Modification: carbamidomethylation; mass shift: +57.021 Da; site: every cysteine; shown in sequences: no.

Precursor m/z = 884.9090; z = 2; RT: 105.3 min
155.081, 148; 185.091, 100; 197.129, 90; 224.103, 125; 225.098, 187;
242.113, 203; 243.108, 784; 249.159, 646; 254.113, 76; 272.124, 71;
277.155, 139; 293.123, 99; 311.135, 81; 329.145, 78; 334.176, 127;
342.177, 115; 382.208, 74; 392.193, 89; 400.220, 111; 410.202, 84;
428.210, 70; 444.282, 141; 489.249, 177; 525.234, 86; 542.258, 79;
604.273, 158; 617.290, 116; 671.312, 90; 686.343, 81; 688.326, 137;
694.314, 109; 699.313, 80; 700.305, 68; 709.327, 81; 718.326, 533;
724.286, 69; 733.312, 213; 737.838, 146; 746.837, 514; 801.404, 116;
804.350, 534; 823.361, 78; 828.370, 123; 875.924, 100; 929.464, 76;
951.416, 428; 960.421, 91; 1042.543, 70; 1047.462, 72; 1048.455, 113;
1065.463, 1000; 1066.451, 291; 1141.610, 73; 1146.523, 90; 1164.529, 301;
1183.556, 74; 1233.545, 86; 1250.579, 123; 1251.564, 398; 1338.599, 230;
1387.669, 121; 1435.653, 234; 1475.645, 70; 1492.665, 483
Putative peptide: LYGPSSVNFAEDFVHS, 0.99
Modified residues: none
Chemical formula: C81H113N19O26
Theoretical neutral mass: 1767.8104 Da
Backbone bonds with an ion: 14 of 15
Neutral mass: 1767.803 Da
Residues the ladder does not order: H15-S16
What each peak is: 155.081 internal GP, 185.091 internal PS, 224.103 internal GPS-H2O, 225.098 y_2-H2O, 242.113 internal GPS, 243.108 y_2, 249.159 a_2, 254.113 internal PSS-H2O, 272.124 internal PSS, 277.155 b_2, 329.145 internal GPSS, 334.176 b_3, 342.177 y_3, 489.249 y_4, 604.273 y_5, 686.343 b_7-H2O, 709.327 y_13-H2O^2+, 718.326 y_13^2+, 733.312 y_6, 737.838 y_14-H2O^2+, 746.837 y_14^2+, 804.350 y_7, 828.370 y_15^2+, 951.416 y_8, 1047.462 y_9-H2O, 1065.463 y_9, 1146.523 y_10-H2O, 1164.529 y_10, 1233.545 y_11-H2O, 1251.564 y_11, 1338.599 y_12, 1435.653 y_13, 1475.645 y_14-NH3, 1492.665 y_14

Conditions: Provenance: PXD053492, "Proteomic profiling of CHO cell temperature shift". The sample was taken from Cricetulus griseus. The study asks how lowering culture temperature changes the proteome of a monoclonal antibody-producing CHO-K1 cell line. Shake-flask cultures were grown at 37 °C, and after 48 h some flasks were shifted to 31 °C while the others stayed at 37 °C. Cells were sampled for label-free LC-MS/MS proteomics. Cells were lysed in RIPA buffer with sonication, then digested with trypsin by semi-automated SP3. Peptides were separated by nano C18 reversed-phase LC with a 150 min gradient and analysed by Orbitrap DDA (top 20 HCD) in positive mode. Conditions of this sample: strain: CHO-K1 (monoclonal antibody producing); material: cells; medium: SFM-II; treatment: temperature shift to 31 °C. Proteolysis was carried out with trypsin. Fragmentation was carried out by HCD, with Orbitrap Eclipse as the instrument.